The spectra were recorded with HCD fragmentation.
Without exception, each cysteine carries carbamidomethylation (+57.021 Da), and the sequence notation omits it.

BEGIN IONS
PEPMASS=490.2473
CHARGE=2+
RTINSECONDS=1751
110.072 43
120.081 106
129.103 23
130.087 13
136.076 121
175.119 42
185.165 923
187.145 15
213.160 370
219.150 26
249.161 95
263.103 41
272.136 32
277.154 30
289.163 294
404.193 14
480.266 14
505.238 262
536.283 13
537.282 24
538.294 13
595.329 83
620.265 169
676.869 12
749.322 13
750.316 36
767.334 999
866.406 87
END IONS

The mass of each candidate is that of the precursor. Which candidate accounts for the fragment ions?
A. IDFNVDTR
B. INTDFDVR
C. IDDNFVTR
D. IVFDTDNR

Choice D, IVFDTDNR. In terms of matched b and y ions, the counts are 2 for A, 3 for B, 2 for C and 8 for D.

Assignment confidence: firm
Explained peaks:
imm. F	120.081
y1	175.119
a2	185.165
b2	213.160
internal FD	263.103
y2-17	272.136
y2	289.163
y3	404.193
y4	505.238
y5	620.265
y6-18	749.322
y6	767.334
y7	866.406